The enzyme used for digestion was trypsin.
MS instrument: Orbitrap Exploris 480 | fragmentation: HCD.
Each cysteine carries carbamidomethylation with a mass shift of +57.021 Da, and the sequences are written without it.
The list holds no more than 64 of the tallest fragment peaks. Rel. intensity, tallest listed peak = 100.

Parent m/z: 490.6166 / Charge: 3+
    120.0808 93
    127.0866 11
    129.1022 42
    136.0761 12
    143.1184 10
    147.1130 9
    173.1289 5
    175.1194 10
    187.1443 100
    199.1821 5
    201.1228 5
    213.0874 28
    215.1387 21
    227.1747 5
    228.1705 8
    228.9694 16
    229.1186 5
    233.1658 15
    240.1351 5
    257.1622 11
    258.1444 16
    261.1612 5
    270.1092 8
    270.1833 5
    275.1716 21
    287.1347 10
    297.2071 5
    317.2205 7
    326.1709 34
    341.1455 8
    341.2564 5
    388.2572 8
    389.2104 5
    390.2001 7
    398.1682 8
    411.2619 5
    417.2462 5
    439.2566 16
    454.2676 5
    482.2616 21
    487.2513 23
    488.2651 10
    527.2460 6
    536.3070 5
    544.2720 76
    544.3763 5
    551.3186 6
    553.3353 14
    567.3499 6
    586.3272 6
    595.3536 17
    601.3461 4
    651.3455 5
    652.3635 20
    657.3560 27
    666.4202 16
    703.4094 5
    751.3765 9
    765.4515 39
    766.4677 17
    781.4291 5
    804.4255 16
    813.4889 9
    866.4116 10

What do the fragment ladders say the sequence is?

The precursor at m/z 490.6166 with charge 3+ has a neutral mass of 1468.828 Da.

y fragments, read from the C-terminus, starting with one water and one proton (19.018):
y1 147.1130: +128.0952 = K
y2 275.1716: +128.0586 = Q
y3 390.2001: +115.0285 = D
y4 487.2513: +97.0512 = P
y5 544.2720: +57.0207 = G
y6 657.3560: +113.0840 = L/I
y7 804.4255: +147.0695 = F
Step from the final y ion to the whole peptide (MH+): 665.41 = a gap that this step does not resolve

b series, read from the N-terminus, starting from a proton (1.007):
b2 228.1705: +227.1632 = maybe K + V; order not shown
b? 553.3353: +325.1648 = a gap that this step does not resolve
b? 666.4202: +113.0849 = L/I
b? 813.4889: +147.0687 = F

From these steps alone: <227.1632><325.1648>LFLGPDQK. Any L could be I.

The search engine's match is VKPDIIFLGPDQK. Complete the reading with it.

227.1632 = VK (calculated 227.163)
325.1648 = PDI (calculated 325.164)
Total: 1468.829 Da calculated, 1468.828 Da from the precursor.

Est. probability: 99%
Fragment matches:
ion	m/z
immonium F	120.0808
y1-18	129.1022
y1	147.1130
b2	228.1705
y2-18	257.1622
y2-17	258.1444
int(GPD)	270.1092
y2	275.1716
int(PDI)	326.1709
int(PDQ)	341.1455
y3	390.2001
int(GPDQ)	398.1682
int(PDII)	439.2566
int(KPDI)	454.2676
y4	487.2513
y5-17	527.2460
b5-17	536.3070
y5	544.2720
b5	553.3353
int(PDIIF)	586.3272
y6	657.3560
b6	666.4202
y7	804.4255
b7	813.4889
Probable co-eluting peptide: TLLTYAGIK, 2+, precursor 490.29. Ions: b2 215.1387, y3 317.2205, y4 388.2572, y5 551.3186, y6 652.3635, y7 765.4515